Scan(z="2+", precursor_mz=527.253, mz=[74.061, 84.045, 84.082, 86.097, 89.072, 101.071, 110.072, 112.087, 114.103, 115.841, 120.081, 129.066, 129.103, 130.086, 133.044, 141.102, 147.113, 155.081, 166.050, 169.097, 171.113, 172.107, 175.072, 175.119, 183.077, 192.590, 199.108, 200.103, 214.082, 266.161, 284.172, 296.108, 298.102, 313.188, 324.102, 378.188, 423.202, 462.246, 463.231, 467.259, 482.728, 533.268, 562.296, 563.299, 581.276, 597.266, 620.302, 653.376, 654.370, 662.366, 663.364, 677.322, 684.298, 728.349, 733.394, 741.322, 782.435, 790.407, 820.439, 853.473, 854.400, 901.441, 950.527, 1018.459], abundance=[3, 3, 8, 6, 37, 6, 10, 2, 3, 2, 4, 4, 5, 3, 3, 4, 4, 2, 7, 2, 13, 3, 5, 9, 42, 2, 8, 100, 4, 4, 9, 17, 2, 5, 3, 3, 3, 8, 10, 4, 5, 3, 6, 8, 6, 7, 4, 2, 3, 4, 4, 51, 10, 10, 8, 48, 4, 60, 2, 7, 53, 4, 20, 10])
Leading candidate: AQLGSSSTM(ox)R, very high, 99%
Modifications: oxidation on M9
Monoisotopic mass: 1052.4921 Da
Source protein: Carbamoyl phosphate synthase large chain (carB, A0A330G5D0)
Position in protein: 931-940
Precursor neutral mass: 1052.491 Da
Labelled peaks:
200.103 b(2)
790.407 y(8)-CH4SO
854.400 y(8)
677.322 y(7)-CH4SO
741.322 y(7)
183.077 b(2)-NH3
171.113 LG internal
684.298 y(6)
175.119 y(1)
597.266 y(5)
86.097 imm. L/I
101.071 imm. Q
482.728 y(9)-H2O²⁺
313.188 b(3)
175.072 SS internal
620.302 y(6)-CH4SO
84.045 imm. Q-NH3
533.268 y(5)-CH4SO
172.107 a(2)
74.061 imm. T
423.202 y(3)
112.087 imm. R-NH3

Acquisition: Species of origin: Enterobacter cloacae. Sample conditions: strain: ATCC 23355; material: cell lysate; extract: streptavidin enrichment of click-labelled proteins. Cleavage enzyme: trypsin. These spectra were measured on Q Exactive Plus. Processing: isotope clusters collapsed and converted to charge 1; other peaks left as measured.